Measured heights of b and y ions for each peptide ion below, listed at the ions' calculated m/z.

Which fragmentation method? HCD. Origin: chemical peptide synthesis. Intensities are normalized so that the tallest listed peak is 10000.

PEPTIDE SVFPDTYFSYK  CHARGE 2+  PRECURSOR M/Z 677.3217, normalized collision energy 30
1167.536 = 2336 (y9), 1020.467 = 10000 (y8), 923.415 = 2295 (y7), 808.388 = 1514 (y6), 707.340 = 619 (y5), 584.271 = 4373 (y9^2), 544.277 = 786 (y4), 510.737 = 7251 (y8^2),
397.208 = 660 (y3), 334.176 = 809 (b3), 310.176 = 212 (y2), 187.108 = 4370 (b2), 147.113 = 420 (y1)

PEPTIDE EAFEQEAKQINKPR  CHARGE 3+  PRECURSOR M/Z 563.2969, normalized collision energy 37
1211.686 = 830 (y10), 1083.627 = 2544 (y9), 954.584 = 4417 (y8), 933.431 = 254 (b8), 883.547 = 4077 (y7), 779.920 = 632 (y13^2), 755.452 = 10000 (y6), 744.402 = 3291 (y12^2),
670.868 = 4231 (y11^2), 627.394 = 8823 (y5), 606.346 = 3433 (y10^2), 605.257 = 259 (b5), 542.317 = 2549 (y9^2), 514.310 = 9717 (y4), 477.796 = 3528 (y8^2), 477.198 = 142 (b4),
442.277 = 2106 (y7^2), 400.267 = 3057 (y3), 378.230 = 417 (y6^2), 348.155 = 576 (b3), 314.200 = 238 (y5^2), 272.172 = 6729 (y2), 257.658 = 318 (y4^2), 201.087 = 3408 (b2),
175.119 = 1688 (y1)

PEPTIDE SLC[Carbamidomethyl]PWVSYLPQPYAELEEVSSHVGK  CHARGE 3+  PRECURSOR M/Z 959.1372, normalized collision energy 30
1769.870 = 3755 (y16), 1544.759 = 7383 (y14), 1284.643 = 2113 (y12), 1258.129 = 1768 (y22^2), 1213.606 = 2031 (y11), 1106.534 = 668 (b9), 1084.563 = 3379 (y10), 1067.029 = 769 (y19^2),
971.479 = 5347 (y9), 941.981 = 1104 (y17^2), 885.439 = 10000 (y16^2), 842.437 = 1075 (y8), 772.883 = 6455 (y14^2), 713.394 = 963 (y7), 614.326 = 3499 (y6), 527.294 = 891 (y5),
486.243 = 759 (y9^2), 361.154 = 4868 (b3), 303.203 = 585 (y3), 204.134 = 889 (y2), 201.123 = 1842 (b2), 147.113 = 546 (y1)

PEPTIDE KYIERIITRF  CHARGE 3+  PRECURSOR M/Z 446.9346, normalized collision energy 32
649.403 = 287 (y5), 605.851 = 10000 (y9^2), 536.319 = 327 (y4), 524.319 = 3342 (y8^2), 509.308 = 52 (b8^2), 467.777 = 422 (y7^2), 458.784 = 27 (b7^2), 423.235 = 246 (y3),
403.256 = 408 (y6^2), 345.700 = 49 (b5^2), 322.187 = 58 (y2), 292.166 = 73 (b2), 166.086 = 446 (y1)